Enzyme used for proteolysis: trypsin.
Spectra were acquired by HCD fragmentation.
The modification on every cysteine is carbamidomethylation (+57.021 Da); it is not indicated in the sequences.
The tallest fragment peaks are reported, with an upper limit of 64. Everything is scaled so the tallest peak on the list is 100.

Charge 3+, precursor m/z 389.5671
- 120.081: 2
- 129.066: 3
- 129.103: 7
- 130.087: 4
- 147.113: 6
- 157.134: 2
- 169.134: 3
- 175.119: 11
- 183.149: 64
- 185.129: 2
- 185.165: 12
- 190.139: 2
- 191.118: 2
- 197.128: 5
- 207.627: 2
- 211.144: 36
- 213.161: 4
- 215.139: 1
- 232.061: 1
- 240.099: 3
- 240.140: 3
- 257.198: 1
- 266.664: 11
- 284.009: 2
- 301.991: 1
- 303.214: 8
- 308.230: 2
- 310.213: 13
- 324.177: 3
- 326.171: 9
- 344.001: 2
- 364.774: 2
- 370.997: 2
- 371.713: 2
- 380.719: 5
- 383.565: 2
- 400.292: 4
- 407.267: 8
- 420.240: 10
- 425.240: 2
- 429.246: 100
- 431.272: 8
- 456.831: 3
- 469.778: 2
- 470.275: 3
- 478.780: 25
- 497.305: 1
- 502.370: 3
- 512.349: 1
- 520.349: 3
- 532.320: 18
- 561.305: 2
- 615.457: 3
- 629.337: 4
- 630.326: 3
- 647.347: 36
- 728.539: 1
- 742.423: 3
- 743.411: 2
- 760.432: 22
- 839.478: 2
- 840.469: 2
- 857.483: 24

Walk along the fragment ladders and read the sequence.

The precursor, m/z 389.5671 with charge state 3+, has neutral mass 1165.679 Da.

y series, C-terminal end first, starting from the mass of water plus a proton (19.018):
y1 175.119: +156.101 = R
y2 303.214: +128.095 = K
y3 431.272: +128.058 = Q
y4 532.320: +101.048 = T
y5 647.347: +115.027 = D
y6 760.432: +113.085 = L/I
y7 857.483: +97.051 = P
What remains between the final y ion and the whole peptide (MH+)? 309.20 = a gap that this step does not resolve

b ladder, starting at 1.007 for a proton, read from the N-terminus:
b2 211.144: +210.137 = a gap that fits L/I + P (order open)
b3 310.213: +99.069 = V
b4 407.267: +97.054 = P
b5 520.349: +113.082 = L/I

Result: [210.137 Da]VPLDTQKR, incomplete where a mass is shown. Each L may be isoleucine.

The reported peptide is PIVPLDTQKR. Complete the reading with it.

- PI: calculated 210.137, observed 210.137
The peptide's calculated mass is 1165.682 Da.

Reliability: secure, 99%
Peak annotations: 429.246 [y_7^2]; 183.149 [a_2]; 647.347 [y_5]; 211.144 [b_2]; 478.780 [y_8^2]; 857.483 [y_7]; 760.432 [y_6]; 532.320 [y_4]; 310.213 [b_3]; 185.165 [internal IV-CO]; 266.664 [y_4^2]; 175.119 [y_1]; 420.240 [y_7-H2O^2]; 326.171 [internal PLD]; 407.267 [b_4]; 431.272 [y_3]; 303.214 [y_2]; 197.128 [internal VP]; 380.719 [y_6^2]; 213.161 [internal IV]; 629.337 [y_5-H2O]; 169.134 [internal VP-CO]; 630.326 [y_5-NH3]; 324.177 [y_5^2]; 520.349 [b_5]; 742.423 [y_6-H2O]; 425.240 [internal VPLD]; 469.778 [y_8-H2O^2]; 743.411 [y_6-NH3]; 383.565 [precursor-H2O^3]; 839.478 [y_7-H2O]; 207.627 [y_3-NH3^2]; 371.713 [y_6-H2O^2]